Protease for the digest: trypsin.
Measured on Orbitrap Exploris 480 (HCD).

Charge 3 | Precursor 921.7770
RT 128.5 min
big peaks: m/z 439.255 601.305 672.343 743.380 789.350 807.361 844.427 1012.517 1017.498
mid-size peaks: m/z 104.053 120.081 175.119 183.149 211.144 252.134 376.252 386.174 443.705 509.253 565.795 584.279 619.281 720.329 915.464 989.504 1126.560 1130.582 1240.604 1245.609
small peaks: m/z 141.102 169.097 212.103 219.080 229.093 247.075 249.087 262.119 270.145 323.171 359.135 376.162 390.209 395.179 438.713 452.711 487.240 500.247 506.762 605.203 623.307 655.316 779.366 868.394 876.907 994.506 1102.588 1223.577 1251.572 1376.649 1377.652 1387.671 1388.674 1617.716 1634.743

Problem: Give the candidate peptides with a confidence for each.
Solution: [+304.2071]-AY[+79.9663]TSPLIDMFNNPATAAPNSQR - 99%

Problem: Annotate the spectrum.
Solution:
  104.053 Imm-M
  120.081 Imm-F
  141.102 internal-PA-CO
  169.097 internal-PA
  175.119 y1
  183.149 internal-PL-CO
  211.144 internal-PL
  212.103 internal-NP
  219.080 internal-DM-CO
  229.093 internal-NN
  247.075 internal-DM
  252.134 internal-PAT-H2O
  262.119 internal-FN
  270.145 internal-PAT
  376.162 internal-FNN
  376.252 b1
  390.209 y3
  439.255 internal-PLID
  506.762 y10 2+
  584.279 y5-NH3
  601.305 y5
  619.281 b2
  655.316 y6-NH3
  672.343 y6
  720.329 b3
  743.380 y7
  779.366 a4
  789.350 b4-H2O
  807.361 b4
  844.427 y8
  915.464 y9
  989.504 a6
  994.506 y10-H2O
  1012.517 y10
  1017.498 b6
  1102.588 a7
  1126.560 y11
  1130.582 b7
  1223.577 y12-NH3
  1240.604 y12
  1245.609 b8
  1376.649 b9
  1377.652 b9 iso1
  1387.671 y13
  1388.674 y13 iso1

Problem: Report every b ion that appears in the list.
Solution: b1, b2, b3, b4, b6, b7, b8 and b9.

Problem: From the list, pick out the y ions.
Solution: y1, y3, y5, y6, y7, y8, y9, y10, y11, y12 and y13.